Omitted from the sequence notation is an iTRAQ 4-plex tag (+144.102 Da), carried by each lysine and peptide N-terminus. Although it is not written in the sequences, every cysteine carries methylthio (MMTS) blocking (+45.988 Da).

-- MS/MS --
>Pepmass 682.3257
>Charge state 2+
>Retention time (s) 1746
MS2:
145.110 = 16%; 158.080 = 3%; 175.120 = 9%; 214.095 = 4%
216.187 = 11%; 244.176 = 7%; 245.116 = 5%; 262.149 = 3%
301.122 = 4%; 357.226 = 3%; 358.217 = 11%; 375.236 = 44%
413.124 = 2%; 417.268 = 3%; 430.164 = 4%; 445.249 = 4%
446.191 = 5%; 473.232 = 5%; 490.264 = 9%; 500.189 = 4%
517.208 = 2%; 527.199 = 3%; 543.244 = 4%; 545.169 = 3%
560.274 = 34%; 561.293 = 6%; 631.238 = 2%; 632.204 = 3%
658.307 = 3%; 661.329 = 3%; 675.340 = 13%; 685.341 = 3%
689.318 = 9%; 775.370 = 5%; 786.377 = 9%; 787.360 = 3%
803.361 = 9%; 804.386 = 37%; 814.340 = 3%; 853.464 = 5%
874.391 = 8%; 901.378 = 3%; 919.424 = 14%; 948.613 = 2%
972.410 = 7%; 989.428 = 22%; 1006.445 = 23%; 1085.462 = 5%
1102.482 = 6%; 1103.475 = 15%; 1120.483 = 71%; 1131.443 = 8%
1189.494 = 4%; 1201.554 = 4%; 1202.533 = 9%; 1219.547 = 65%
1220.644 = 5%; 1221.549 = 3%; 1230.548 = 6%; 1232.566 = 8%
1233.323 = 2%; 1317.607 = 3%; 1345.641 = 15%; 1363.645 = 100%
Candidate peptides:
* VNSDENADLSR, probability 0.99
Modified residues: only the fixed ones
Matched intensity: 72%
Backbone bonds with an ion: 10 of 10
Fragment ions:
145.11: whole tag
175.12: y1
216.19: a1
244.18: b1
262.15: y2
357.23: y3-H2O
358.22: b2
375.24: y3
445.25: b3
473.23: y4-NH3
490.26: y4
543.24: b4-NH3
560.27: b4
561.29: y5
658.31: y6-NH3
661.33: a5
675.34: y6
689.32: b5
775.37: a6
786.38: y7-H2O
787.36: y7-NH3
803.36: b6
804.39: y7
874.39: b7
919.42: y8
972.41: b8-NH3
989.43: b8
1006.45: y9
1102.48: y10-H2O
1103.48: y10-NH3
1120.48: y10
1363.65: parent

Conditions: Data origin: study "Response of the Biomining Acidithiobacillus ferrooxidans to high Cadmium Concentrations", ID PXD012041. This one is from Acidithiobacillus ferrooxidans ATCC 53993. Sample conditions: strain: ATCC 53993; material: cells; itraq mix: control (114), adapted to 100 mM CdSO4 (115), 60 min shock in 75 mM CdSO4 (116). The enzyme used for digestion was trypsin. What were the spectra measured on? TripleTOF 5600.